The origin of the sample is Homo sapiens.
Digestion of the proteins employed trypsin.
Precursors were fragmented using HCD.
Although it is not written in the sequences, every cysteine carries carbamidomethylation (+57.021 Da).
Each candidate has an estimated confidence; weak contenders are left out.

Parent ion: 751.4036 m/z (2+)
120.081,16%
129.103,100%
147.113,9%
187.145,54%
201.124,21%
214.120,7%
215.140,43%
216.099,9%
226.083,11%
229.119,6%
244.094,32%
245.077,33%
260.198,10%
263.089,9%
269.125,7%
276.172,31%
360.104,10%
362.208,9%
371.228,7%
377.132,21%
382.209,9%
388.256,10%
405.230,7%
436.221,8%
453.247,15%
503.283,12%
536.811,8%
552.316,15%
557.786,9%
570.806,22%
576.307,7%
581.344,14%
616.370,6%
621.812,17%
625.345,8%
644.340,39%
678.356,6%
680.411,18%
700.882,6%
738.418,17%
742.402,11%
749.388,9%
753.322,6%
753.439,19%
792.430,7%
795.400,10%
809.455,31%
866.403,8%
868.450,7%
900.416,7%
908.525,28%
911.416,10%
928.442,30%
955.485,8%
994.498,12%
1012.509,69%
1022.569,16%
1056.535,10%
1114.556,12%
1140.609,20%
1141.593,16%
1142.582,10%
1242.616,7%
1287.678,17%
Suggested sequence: TLFKGSDHLDQLK
Confidence: 0.99
Other candidates: none in contention
Modified residues: none | Formula: C67H108N18O21 | Precursor mass error: -0.7 ppm | Matched intensity: 60% | Organism: Homo sapiens | Measured neutral mass: 1500.793 Da
Assignments:
imm(F)	120.081
y1-H2O	129.103
y1	147.113
a2	187.145
internal LD-CO	201.124
b2	215.140
internal DQ-CO	216.099
internal LD	229.119
internal DQ	244.094
y2	260.198
internal FK	276.172
b3	362.208
y3-NH3	371.228
y3	388.256
y4	503.283
b10^2	557.786
y10^2	570.806
y5	616.370
b11^2	621.812
y11^2	644.340
b12^2	678.356
y12^2	700.882
parent-H2O^2	742.402
b7	749.388
y7	868.450
y8	955.485
y9-H2O	994.498
y9	1012.509
b10	1114.556
y10	1140.609
b11	1242.616
y11	1287.678